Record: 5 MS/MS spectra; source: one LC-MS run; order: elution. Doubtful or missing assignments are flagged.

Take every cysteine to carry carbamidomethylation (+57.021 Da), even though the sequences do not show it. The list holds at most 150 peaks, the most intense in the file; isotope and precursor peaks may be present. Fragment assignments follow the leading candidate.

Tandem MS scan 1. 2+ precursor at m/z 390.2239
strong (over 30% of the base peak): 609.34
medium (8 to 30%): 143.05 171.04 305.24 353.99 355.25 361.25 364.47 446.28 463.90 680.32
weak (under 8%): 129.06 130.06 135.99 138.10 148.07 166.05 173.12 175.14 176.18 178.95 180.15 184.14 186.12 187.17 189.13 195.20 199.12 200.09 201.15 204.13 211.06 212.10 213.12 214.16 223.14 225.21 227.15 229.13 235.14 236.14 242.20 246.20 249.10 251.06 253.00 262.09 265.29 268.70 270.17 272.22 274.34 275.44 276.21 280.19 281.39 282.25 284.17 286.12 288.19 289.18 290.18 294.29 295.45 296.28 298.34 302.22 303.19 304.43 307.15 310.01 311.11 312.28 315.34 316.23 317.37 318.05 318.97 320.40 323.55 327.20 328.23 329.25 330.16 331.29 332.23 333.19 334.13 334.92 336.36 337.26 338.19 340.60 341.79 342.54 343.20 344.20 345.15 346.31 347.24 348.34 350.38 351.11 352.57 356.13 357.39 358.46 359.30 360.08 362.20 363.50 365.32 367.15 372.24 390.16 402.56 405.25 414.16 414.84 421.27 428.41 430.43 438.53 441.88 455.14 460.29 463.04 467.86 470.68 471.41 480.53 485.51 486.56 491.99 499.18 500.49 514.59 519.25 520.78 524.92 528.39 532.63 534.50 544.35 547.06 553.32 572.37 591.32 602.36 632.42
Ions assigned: y5 at 609.34, b2 at 171.04, y4 at 446.28, y5 2+ at 305.24, a2 at 143.05, y3 at 359.30, b3 at 334.13, y5-H2O at 591.32, Y immonium at 135.99, y1 at 175.14, b3-H2O at 316.23, b4 at 421.27
Plausible peptides:
1. LGYSLAR - good, 90%
Chemical formula: C35H58N10O10
Theoretical neutral mass: 778.4337 Da
Measured neutral mass: 778.433 Da

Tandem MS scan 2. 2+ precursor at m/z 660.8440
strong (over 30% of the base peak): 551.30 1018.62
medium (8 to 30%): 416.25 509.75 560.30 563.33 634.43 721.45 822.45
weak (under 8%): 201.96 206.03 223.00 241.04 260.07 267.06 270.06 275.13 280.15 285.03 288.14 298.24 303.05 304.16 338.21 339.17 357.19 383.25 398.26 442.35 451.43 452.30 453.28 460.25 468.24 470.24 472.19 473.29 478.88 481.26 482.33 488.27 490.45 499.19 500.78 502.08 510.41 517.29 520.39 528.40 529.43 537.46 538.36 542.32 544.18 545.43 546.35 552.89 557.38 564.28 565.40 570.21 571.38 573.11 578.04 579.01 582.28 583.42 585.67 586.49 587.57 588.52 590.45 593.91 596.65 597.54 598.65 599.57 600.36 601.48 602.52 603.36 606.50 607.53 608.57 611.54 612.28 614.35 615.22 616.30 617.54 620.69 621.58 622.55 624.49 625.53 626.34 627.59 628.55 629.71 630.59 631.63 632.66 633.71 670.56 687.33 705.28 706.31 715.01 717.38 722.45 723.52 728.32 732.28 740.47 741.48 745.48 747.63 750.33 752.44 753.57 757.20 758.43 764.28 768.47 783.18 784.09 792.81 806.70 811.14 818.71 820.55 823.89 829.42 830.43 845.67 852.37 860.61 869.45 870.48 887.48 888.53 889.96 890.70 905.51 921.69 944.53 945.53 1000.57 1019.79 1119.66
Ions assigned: y10 at 1018.62, y11-H2O 2+ at 551.30, y10 2+ at 509.75, y11 2+ at 560.30, y8 at 822.45, y4 at 416.25, y6 at 634.43, y7 at 721.45, y5 at 563.33, y11 at 1119.66, b3-H2O at 285.03, b9 at 905.51, y9-H2O 2+ at 452.30, b9-H2O at 887.48, b3 at 303.05, y9 at 921.69, b8-H2O at 740.47, b6-H2O at 582.28, y5 13C at 564.28, y10 13C at 1019.79, y7 13C at 722.45, b8-H2O 13C at 741.48, b6-H2O 13C at 583.42
Plausible peptides:
1. NSTPVTSAFPTAK - firm, 99%
Chemical formula: C58H93N15O20
Theoretical neutral mass: 1319.6721 Da
Measured neutral mass: 1319.673 Da

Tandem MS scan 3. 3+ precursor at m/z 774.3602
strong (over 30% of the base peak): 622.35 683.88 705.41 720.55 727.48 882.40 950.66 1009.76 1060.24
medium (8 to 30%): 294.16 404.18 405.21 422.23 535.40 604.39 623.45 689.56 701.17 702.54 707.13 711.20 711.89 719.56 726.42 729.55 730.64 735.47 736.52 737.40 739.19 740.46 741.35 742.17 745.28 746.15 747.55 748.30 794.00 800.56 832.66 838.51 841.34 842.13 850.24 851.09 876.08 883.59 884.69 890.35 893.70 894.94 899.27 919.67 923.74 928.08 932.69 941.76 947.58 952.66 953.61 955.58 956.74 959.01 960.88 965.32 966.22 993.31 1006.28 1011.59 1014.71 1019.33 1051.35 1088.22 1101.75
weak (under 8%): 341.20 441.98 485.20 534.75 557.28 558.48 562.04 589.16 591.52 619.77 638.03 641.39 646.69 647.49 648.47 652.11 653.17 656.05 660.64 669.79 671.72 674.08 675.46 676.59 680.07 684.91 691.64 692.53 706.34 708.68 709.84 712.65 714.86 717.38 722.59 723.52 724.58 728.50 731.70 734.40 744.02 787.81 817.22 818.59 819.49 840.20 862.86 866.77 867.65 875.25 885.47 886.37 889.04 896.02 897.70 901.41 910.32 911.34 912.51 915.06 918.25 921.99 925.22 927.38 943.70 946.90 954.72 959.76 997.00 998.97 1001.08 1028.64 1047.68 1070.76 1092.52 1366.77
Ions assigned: y18 2+ at 1060.24, b13 2+ at 720.55, y5 at 622.35, y7 at 882.40, b17 2+ at 950.66, y17 2+ at 1009.76, y11 2+ at 683.88, b18 2+ at 1014.71, b7 at 747.55, b9 at 955.58, y15 2+ at 894.94, y16 2+ at 952.66, b19 2+ at 1088.22, y12 2+ at 719.56, y3 at 422.23, y14 2+ at 838.51, y5 13C at 623.45, y3-NH3 at 405.21, y7 13C at 883.59, y8 at 1011.59, y4 at 535.40, y5-H2O at 604.39, y2 at 294.16, b9 13C at 956.74, y3-H2O at 404.18, y11 at 1366.77
Plausible peptides:
1. TTTNDLTHAPEEEIM(ox)SLQM(ox)K - firm, 98%
Chemical formula: C95H157N25O38S2
Theoretical neutral mass: 2320.0563 Da
Measured neutral mass: 2320.059 Da

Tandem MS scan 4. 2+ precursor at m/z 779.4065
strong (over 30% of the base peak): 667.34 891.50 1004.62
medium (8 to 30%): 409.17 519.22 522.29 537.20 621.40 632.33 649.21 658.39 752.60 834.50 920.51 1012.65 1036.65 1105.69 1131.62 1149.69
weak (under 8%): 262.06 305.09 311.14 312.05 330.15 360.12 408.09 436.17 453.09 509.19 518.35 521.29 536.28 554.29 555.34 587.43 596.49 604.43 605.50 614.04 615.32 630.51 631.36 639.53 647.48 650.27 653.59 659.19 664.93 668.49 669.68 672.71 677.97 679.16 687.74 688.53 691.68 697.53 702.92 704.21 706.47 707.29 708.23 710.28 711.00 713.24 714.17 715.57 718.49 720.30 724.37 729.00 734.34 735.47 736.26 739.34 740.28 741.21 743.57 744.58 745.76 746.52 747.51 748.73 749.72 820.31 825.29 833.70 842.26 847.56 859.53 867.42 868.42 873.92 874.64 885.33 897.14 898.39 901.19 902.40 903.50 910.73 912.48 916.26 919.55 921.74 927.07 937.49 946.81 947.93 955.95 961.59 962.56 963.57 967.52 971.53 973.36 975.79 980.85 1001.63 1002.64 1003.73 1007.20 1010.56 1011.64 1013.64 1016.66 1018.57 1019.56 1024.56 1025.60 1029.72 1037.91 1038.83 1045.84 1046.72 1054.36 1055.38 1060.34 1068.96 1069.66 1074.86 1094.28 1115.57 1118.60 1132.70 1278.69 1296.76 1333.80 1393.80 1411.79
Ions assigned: none made
Plausible peptides: not identified
Measured neutral mass: 1556.798 Da

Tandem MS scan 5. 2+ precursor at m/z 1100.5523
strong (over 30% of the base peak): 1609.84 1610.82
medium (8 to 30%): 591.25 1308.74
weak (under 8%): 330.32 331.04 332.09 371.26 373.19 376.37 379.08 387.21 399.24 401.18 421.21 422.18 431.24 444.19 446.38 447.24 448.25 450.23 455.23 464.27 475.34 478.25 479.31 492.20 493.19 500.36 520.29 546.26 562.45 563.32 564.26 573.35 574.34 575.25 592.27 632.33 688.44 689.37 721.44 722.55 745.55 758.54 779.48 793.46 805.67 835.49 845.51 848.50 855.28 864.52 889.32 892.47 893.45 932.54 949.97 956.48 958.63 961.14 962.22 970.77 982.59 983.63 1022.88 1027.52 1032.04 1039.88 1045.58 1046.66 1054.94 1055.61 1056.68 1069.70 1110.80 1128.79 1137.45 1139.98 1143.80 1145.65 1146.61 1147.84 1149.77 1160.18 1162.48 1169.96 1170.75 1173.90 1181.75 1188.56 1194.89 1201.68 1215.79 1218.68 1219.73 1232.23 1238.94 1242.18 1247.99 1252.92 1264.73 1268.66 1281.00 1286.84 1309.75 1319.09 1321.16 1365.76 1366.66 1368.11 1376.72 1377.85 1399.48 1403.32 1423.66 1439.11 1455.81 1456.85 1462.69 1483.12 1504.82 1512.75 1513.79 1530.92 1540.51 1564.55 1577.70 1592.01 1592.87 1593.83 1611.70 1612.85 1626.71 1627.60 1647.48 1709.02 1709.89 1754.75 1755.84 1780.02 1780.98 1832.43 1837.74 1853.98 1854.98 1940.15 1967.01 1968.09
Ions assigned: y13 at 1609.84, y13 13C at 1610.82, b5 at 591.25, y10 at 1308.74, y13 2+ at 805.67, a5 at 563.32, y9 at 1145.65, b4 at 492.20, y10 13C at 1309.75, b8 at 892.47, b5 13C at 592.27, y8 at 982.59, b9 at 1055.61, y12 at 1512.75, y16 2+ at 970.77, y14 13C at 1709.89, y14 2+ at 855.28, y14 at 1709.02, y9 13C at 1146.61, y15 at 1780.02, y12 13C at 1513.79, b8 13C at 893.45, b9 13C at 1056.68, y8 13C at 983.63, y15 13C at 1780.98, b4 13C at 493.19
Plausible peptides:
1. FICAVPGFYYFNFQVISK - firm, 99%
Chemical formula: C109H150N22O25S
Theoretical neutral mass: 2199.0863 Da
From protein: Complement C1q subcomponent subunit A (C1qa, P98086)
Location: 151-168
Measured neutral mass: 2199.090 Da

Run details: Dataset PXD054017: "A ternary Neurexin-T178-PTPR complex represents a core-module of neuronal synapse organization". Species listed for the study: Mus musculus and Rattus norvegicus. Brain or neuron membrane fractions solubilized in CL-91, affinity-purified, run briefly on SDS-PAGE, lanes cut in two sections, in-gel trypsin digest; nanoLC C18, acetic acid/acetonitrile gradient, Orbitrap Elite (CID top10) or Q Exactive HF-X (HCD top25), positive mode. The sample: material: brain membrane fraction; genotype: HA-NLGN1 knock-in; treatment: affinity purification with anti-HA-NLGN1; method: Orbitrap Elite, CID top10. enzyme=trypsin. Fragment tolerance: 0.5 m/z.